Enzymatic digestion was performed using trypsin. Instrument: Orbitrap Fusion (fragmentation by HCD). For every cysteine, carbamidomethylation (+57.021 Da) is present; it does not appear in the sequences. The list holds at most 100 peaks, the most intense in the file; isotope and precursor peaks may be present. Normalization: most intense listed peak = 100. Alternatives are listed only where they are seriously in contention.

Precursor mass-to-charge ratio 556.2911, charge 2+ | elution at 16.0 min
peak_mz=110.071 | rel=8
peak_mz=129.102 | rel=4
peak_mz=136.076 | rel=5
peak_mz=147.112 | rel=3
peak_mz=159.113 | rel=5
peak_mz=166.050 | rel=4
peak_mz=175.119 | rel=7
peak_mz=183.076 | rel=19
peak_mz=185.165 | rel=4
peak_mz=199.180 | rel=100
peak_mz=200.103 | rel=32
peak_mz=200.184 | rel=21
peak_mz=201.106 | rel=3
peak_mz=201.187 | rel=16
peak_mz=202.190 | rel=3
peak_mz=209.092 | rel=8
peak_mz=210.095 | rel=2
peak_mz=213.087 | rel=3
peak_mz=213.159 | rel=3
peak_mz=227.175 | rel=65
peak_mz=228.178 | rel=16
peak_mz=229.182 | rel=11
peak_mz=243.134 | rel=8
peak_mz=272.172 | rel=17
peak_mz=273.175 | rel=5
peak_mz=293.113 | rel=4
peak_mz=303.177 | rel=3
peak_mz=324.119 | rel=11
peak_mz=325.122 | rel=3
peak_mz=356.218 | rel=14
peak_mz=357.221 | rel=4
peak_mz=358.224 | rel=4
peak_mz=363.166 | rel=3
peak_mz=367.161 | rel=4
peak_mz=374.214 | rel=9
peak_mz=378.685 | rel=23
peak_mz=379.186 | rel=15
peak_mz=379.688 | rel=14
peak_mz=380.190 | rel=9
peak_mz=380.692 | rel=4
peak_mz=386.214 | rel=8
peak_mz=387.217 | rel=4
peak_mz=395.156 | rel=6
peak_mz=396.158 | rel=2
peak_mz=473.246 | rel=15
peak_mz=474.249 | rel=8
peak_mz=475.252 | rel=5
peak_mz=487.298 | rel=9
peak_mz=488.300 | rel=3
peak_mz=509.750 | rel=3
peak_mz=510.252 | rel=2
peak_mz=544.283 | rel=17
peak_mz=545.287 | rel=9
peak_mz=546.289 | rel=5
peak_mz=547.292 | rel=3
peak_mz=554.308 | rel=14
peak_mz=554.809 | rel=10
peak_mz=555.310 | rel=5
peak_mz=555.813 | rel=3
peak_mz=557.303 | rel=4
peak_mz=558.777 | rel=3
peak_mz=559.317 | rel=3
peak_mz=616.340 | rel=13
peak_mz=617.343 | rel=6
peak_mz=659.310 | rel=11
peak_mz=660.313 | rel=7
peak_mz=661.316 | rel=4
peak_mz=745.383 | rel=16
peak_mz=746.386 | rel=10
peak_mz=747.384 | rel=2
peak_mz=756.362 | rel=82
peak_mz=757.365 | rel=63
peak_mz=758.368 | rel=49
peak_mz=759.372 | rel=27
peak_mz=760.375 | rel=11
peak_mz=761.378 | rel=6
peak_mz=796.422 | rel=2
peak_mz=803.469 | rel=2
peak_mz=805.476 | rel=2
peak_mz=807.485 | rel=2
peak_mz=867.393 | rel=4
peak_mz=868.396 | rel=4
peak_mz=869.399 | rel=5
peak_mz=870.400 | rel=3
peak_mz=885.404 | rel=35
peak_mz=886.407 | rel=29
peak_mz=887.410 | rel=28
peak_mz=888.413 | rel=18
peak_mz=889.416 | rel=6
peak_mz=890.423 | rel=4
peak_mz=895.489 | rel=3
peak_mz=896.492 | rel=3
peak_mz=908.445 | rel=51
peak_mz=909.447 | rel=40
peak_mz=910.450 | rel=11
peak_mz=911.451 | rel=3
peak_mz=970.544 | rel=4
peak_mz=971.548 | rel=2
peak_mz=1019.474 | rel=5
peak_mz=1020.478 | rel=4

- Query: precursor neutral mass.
  The neutral mass is 1110.568 Da, from (m/z − 1.00728) × 2.

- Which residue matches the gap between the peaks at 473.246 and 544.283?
  Observed 71.037, residue mass 71.037, matched to alanine (A).

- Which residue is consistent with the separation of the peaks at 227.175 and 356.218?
  A gap of 129.043 fits glutamate (E), residue mass 129.043.

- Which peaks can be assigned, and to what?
  175.119 [y1], 272.172 [y2], 386.214 [y3], 473.246 [y4], 544.283 [y5], 659.310 [y6], 756.362 [y7], 378.685 [y7 2+], 885.404 [y8], 227.175 [b2], 356.218 [b3], 867.393 [y8-H2O], 199.180 [a2], 213.087 [internal-PD], 243.134 [internal-IE], 200.184 [a2 isotope], 228.178 [b2 isotope], 273.175 [y2 isotope], 357.221 [b3 isotope], 379.186 [y7 2+ isotope], 379.688 [y7 2+ 2nd isotope], 380.190 [y7 2+ 3rd isotope], 387.217 [y3 isotope], 474.249 [y4 isotope], 545.287 [y5 isotope], 546.289 [y5 2nd isotope], 547.292 [y5 3rd isotope], 660.313 [y6 isotope], 661.316 [y6 2nd isotope], 757.365 [y7 isotope], 758.368 [y7 2nd isotope], 759.372 [y7 3rd isotope], 886.407 [y8 isotope], 887.410 [y8 2nd isotope], 888.413 [y8 3rd isotope]

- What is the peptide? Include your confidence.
  LIEPDASNPR
Confidence: confident

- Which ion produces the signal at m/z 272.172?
  m/z: 272.172 | Ion: y2 | Description: the last 2 residues (PR), charge 1+

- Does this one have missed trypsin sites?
  No site was missed.

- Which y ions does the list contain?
  y1, y2, y3, y4, y5, y6, y7 and y8.